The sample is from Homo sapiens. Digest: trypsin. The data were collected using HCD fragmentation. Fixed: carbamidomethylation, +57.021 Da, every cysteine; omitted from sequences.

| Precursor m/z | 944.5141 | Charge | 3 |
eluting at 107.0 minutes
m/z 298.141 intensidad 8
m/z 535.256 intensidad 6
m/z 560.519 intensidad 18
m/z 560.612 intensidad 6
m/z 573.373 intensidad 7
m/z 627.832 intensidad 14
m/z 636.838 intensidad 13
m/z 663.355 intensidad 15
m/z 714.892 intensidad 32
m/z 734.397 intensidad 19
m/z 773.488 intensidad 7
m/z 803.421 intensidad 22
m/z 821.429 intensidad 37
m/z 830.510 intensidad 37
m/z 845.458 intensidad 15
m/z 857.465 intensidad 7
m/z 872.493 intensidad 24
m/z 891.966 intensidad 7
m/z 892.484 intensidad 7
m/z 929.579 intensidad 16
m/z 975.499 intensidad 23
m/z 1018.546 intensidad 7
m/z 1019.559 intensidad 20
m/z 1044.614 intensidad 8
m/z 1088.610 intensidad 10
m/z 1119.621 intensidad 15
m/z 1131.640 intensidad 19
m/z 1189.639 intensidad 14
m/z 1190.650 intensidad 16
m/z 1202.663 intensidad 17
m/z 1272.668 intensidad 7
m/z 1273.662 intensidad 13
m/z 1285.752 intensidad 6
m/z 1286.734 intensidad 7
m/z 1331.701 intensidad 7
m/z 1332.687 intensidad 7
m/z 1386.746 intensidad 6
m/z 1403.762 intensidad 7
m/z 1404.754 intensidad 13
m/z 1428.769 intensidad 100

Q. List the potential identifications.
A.
1. [+43.0058]-GLAHQLASPGLTTLPEASDVGSITLALR [99%]

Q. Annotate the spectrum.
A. y14 1428.769, y8 830.510, b8 821.429, y14(2+) 714.892, b10 975.499, b8-H2O 803.421, y11 1131.640, b7 734.397, y12 1202.663, b12 isotope 1190.650, y9 929.579, b6 663.355, b12 1189.639, b13-H2O(2+) 636.838, b13-NH3 1273.662, y10 1044.614, int. PEA 298.141, y13 1331.701, y5 573.373, y7 773.488, b26(2+) 1272.668, b14 1403.762, b14-NH3 1386.746